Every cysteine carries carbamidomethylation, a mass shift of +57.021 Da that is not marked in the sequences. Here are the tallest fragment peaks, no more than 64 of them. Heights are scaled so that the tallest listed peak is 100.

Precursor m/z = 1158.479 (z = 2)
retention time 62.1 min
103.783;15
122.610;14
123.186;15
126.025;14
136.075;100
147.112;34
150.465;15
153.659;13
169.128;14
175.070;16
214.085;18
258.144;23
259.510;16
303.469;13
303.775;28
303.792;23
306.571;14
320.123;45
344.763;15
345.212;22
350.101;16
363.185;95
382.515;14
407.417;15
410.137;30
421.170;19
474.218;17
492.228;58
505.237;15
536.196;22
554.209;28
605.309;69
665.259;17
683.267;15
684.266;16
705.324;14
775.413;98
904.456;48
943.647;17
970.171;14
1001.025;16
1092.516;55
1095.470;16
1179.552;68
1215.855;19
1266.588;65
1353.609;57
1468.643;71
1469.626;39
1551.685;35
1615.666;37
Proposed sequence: SSYTDFM[Oxidation]DSSSGMEGLLESEK [confident]
Matched intensity: 69% | Backbone bonds with an ion: 14 of 20 | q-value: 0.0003 | Source protein: Major antigen-like (LOC116302485, A0A6P8ILG1) | Residues: 829-849 | Precursor neutral mass: 2314.943 Da | Peptide ends: one end was not made by the enzyme | Stretches of unproven order: Y3-D5, G12-M13, G15-L16, S19-E20
Peak identities: {"136.08": "Imm-Y", "147.11": "y1", "175.07": "b2", "258.14": "y2-H2O", "320.12": "b3-H2O", "350.10": "internal M[Oxidation]DS", "363.19": "y3", "410.14": "internal DFM[Oxidation]", "421.17": "b4-H2O", "474.22": "y4-H2O", "492.23": "y4", "536.20": "b5-H2O", "554.21": "b5", "605.31": "y5", "683.27": "b6-H2O", "775.41": "y7", "904.46": "y8", "1092.52": "y10", "1179.55": "y11", "1266.59": "y12", "1353.61": "y13", "1468.64": "y14", "1615.67": "y15"}

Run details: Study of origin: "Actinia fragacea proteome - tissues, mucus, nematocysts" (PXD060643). The specimen is from Actinia fragacea. Recorded for this sample: extract: SDT buffer protein extract, trypsin digest. The protease here was trypsin. Instrument used: Q Exactive HF. Fragmentation used: HCD.